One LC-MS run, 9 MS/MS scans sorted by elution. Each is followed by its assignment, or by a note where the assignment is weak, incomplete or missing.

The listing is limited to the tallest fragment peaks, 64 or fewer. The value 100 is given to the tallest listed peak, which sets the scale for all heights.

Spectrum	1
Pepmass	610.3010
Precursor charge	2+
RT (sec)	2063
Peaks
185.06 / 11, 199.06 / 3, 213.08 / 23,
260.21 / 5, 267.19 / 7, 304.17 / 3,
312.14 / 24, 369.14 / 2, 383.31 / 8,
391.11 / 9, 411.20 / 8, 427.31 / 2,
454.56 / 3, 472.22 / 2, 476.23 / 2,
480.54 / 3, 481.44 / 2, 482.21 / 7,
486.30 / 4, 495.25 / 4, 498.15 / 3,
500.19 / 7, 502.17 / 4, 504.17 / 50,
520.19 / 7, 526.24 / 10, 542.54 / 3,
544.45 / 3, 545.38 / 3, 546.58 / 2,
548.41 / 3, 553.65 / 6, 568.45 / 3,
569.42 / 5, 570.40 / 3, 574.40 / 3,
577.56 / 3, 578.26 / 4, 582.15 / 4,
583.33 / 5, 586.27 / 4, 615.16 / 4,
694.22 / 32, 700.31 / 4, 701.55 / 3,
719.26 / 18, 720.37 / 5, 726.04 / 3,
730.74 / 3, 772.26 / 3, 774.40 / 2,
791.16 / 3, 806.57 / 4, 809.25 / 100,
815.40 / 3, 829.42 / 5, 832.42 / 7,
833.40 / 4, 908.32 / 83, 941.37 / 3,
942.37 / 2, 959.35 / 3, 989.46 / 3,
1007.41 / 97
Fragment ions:
mz,ion
304.17,y2 +ER
391.11,y3 +S
520.19,y4 +E
694.22,y5 +C[Propionamide]
809.25,y6 +D
908.32,y7 +V
1007.41,y8 +V
504.17,y8++
213.08,b2 +LV
312.14,b3 +V
411.20,b4 +V
526.24,b5 +D
700.31,b6 +C[Propionamide]
829.42,b7 +E
502.17,y4-H2O
791.16,y6-H2O
989.46,y8-H2O
185.06,a2
383.31,a4
Best hit: LVVVDC[Propionamide]ESER
ID confidence: probable, 90%

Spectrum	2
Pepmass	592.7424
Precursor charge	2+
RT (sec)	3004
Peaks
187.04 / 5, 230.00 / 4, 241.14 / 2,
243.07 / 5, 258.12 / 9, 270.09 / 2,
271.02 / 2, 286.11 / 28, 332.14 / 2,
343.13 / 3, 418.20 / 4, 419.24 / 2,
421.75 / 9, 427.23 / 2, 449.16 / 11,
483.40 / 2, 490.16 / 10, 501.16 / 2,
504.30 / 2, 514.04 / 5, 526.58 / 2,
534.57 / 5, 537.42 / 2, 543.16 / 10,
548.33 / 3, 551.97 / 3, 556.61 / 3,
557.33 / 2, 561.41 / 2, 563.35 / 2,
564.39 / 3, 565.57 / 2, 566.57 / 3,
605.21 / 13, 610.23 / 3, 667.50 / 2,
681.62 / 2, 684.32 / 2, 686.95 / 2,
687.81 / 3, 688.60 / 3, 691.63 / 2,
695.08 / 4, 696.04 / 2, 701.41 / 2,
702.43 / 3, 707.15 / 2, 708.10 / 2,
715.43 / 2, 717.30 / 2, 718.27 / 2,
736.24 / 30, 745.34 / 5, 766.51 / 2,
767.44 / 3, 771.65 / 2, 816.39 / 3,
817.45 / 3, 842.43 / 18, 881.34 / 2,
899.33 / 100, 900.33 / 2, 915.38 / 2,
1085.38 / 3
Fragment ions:
mz,ion
270.09,y2 +HN
490.16,y4 +GY
605.21,y5 +D
736.24,y6 +M
899.33,y7 +Y
1085.38,y8 +W
543.16,y8++
286.11,b2 +VW
449.16,b3 +Y
915.38,b7
718.27,y6-H2O
881.34,y7-H2O
258.12,a2
900.33,y7 isotope
Best hit: VWYMDGYHN
ID confidence: secure, 99%

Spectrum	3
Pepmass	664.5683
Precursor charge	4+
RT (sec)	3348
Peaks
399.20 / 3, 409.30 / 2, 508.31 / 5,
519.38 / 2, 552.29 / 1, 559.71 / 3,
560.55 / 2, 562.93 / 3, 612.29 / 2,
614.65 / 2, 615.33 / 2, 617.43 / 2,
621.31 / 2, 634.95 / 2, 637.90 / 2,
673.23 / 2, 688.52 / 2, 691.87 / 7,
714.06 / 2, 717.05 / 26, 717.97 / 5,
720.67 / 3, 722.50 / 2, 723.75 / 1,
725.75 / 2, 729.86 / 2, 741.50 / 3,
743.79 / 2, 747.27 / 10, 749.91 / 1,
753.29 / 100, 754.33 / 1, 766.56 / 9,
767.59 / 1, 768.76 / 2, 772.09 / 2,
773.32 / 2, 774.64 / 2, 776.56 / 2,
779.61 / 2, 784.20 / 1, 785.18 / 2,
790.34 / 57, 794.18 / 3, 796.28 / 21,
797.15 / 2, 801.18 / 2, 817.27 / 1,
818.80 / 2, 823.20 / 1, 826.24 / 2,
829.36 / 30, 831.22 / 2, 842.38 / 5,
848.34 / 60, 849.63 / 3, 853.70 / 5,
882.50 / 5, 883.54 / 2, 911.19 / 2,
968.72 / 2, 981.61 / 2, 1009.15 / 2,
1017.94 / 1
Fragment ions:
mz,ion
508.31,y4
722.50,y6 +TI
882.50,y7 +C[Carbamidomethyl]
717.05,y12++
766.56,y13++ +V
853.70,y14++ +C[Propionamide]
753.29,y19+++
796.28,y20+++ +E
848.34,y22+++ +GV
399.20,b4
747.27,y19-H2O+++
790.34,y20-H2O+++
883.54,y7 isotope
Best hit: LGVEPSHDDC[Propionamide]VSVQHVC[Carbamidomethyl]TIVSFR
ID confidence: probable, 85%

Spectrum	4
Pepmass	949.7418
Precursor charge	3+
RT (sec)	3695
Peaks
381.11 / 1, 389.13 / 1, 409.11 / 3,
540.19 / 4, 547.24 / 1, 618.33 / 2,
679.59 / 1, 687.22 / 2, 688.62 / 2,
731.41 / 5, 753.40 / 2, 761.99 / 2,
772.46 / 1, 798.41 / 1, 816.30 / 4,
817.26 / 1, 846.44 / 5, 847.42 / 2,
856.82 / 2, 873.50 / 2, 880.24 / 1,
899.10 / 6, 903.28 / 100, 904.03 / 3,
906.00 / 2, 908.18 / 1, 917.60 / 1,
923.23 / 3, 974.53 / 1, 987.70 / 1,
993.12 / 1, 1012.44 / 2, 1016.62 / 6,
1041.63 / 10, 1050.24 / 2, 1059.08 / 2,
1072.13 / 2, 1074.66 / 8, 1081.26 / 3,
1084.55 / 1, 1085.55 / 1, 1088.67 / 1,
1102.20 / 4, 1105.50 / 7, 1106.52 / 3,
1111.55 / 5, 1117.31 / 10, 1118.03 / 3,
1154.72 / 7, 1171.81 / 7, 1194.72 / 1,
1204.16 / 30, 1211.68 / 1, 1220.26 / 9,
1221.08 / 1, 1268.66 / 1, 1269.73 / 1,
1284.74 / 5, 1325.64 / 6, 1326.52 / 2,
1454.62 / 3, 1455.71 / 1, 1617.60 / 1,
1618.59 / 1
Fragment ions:
mz,ion
618.33,y6
731.41,y7 +L
846.44,y8 +D
1105.50,y10 +C[Carbamidomethyl]V
1325.64,y12 +GY
1454.62,y13 +E
1016.62,y18++
1081.26,y19++ +E
1154.72,y20++ +F
1220.26,y21++ +M
1284.74,y22++ +E
409.11,b3 +[Formyl]-NHE
540.19,b4 +M
687.22,b5 +F
816.30,b6 +E
1059.08,b17++
817.26,b6 isotope
847.42,y8 isotope
1326.52,y12 isotope
1455.71,y13 isotope
Best hit: [Formyl]-NHEMFEGNDKYEGYC[Carbamidomethyl]VDLASEIAK
ID confidence: probable, 90%

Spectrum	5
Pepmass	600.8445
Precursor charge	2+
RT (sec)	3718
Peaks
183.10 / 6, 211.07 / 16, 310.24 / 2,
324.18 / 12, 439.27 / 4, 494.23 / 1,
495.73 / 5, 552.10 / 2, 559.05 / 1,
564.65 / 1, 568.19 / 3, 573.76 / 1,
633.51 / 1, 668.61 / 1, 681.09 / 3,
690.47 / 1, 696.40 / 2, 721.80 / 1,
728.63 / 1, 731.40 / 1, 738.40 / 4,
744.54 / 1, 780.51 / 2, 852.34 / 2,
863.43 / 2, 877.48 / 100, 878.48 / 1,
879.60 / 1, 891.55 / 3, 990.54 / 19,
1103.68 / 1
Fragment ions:
mz,ion
439.27,y3 +EYK
568.19,y4 +E
780.51,y6 +VL
877.48,y7 +P
990.54,y8 +I
495.73,y8++
211.07,b2 +PL
324.18,b3 +I
891.55,b8
183.10,a2
878.48,y7 isotope
Best hit: PLIPVLEEYK
ID confidence: secure, 99%

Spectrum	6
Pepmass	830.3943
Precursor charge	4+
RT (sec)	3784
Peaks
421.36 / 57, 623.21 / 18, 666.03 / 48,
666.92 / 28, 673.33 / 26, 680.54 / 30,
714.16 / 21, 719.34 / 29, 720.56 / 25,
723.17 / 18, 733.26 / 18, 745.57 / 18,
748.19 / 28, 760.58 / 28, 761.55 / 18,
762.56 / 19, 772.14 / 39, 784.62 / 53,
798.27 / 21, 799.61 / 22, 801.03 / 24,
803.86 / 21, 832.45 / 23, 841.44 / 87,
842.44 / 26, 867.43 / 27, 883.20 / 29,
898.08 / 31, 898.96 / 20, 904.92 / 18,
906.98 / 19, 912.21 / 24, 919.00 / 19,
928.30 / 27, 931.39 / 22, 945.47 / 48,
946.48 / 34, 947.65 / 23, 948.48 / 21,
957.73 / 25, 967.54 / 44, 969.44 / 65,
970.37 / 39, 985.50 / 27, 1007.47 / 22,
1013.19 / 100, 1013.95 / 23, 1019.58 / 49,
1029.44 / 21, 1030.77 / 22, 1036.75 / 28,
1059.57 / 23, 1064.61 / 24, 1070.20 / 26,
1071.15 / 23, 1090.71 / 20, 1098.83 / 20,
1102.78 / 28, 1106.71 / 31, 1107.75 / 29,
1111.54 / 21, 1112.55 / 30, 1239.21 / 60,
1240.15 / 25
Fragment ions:
mz,ion
673.33,y6
841.44,y8 +PA
421.36,y8++
928.30,y9 +S
985.50,y10 +G
1019.58,y28+++
867.43,b8
1102.78,b19++
1239.21,b22++ +EGS
842.44,y8 isotope
Best hit: VYMGDSDVYTVHHVVWSVEEGSPAQEAGLR isolated at M+1
ID confidence: probable, 85%

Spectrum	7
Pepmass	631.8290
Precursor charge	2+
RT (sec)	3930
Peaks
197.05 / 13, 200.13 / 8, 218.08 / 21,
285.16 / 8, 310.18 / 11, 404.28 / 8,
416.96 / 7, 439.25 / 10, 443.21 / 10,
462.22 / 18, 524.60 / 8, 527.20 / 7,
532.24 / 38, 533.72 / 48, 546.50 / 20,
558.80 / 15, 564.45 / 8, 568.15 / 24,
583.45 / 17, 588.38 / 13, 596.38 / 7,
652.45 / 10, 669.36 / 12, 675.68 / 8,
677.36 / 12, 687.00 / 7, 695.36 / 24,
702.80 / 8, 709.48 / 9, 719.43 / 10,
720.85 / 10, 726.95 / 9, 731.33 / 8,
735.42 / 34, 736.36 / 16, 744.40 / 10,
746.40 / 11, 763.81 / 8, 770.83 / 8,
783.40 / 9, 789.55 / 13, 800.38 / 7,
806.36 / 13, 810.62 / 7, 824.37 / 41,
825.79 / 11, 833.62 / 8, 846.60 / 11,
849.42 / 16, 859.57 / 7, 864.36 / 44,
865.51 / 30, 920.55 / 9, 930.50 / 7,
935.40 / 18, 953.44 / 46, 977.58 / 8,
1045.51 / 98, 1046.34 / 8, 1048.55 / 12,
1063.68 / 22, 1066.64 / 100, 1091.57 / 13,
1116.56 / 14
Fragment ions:
mz,ion
218.08,y2 +AK
404.28,y4 +AD
532.24,y5 +K
695.36,y6 +Y
824.37,y7 +E
953.44,y8 +E
1066.64,y9 +L
533.72,y9++
583.45,y10++ +V
197.05,b2 +PV
310.18,b3 +L
439.25,b4 +E
568.15,b5 +E
731.33,b6 +Y
859.57,b7 +K
930.50,b8 +A
1045.51,b9 +D
1116.56,b10 +A
558.80,b10++
200.13,y2-H2O
677.36,y6-H2O
806.36,y7-H2O
935.40,y8-H2O
1048.55,y9-H2O
1046.34,b9 isotope
Best hit: PVLEEYKADAK
ID confidence: secure, 99%

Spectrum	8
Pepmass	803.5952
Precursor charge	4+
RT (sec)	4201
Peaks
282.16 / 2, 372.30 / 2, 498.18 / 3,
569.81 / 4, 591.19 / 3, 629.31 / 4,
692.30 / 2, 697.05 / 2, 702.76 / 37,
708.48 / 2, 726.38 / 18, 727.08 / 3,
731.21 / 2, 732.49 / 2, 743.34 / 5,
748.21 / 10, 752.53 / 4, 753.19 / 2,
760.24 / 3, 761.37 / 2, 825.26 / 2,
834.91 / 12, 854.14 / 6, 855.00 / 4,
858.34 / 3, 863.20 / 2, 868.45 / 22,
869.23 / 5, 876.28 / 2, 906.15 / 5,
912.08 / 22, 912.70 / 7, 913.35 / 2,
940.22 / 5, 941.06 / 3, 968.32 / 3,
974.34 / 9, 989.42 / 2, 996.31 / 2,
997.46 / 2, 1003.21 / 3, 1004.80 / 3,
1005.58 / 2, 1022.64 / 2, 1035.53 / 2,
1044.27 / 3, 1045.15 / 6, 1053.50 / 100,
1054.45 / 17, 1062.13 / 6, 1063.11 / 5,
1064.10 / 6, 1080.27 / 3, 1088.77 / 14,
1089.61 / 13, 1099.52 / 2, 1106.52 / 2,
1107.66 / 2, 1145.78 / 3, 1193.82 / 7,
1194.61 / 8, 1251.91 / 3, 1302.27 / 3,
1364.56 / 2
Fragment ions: no ion series assigned
Best hit: no confident match

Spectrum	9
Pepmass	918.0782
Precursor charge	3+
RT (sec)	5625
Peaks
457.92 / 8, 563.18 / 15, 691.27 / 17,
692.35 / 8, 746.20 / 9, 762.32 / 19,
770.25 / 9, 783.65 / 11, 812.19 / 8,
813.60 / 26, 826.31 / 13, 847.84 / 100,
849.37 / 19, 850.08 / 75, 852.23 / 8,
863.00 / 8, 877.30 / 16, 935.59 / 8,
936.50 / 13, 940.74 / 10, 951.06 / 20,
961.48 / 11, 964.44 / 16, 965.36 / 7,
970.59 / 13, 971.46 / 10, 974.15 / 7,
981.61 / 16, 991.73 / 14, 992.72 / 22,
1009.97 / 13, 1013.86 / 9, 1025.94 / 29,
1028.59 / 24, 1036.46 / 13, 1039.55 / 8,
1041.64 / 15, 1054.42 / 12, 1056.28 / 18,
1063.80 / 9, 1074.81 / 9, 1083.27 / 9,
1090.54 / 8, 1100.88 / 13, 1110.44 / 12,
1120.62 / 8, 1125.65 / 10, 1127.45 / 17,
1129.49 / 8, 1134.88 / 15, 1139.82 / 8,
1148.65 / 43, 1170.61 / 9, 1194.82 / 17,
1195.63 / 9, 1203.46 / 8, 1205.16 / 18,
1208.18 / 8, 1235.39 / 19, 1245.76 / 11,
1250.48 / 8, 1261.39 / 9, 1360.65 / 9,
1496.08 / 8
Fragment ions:
mz,ion
563.18,y5
691.27,y6 +Q
762.32,y7 +A
877.30,y8 +S[Formyl]
964.44,y9 +S
1127.45,y10 +Y
1125.65,b11
813.60,b15++
1110.44,y10-NH3
692.35,y6 isotope
965.36,y9 isotope
Best hit: STGVLPTNPEESWQVYSS[Formyl]AQDSEGR
ID confidence: outside chance, 20%
Close rivals: STGVLPTNPEESWQVYS[Formyl]SAQDSEGR [outside chance, 20%]
The site of the modification is ambiguous.

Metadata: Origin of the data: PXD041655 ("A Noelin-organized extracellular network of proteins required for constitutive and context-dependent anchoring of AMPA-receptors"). The study covers Mus musculus and Rattus norvegicus. Sample details: method: Orbitrap Elite, nanoLC-MS/MS, CID top-10, positive; genotype: wild type; treatment: affinity purification with anti-His-tag antibody. Proteins were proteolysed with trypsin. Peptide fragmentation: CID. Low-resolution MS/MS; allow 0.5 m/z on fragment masses.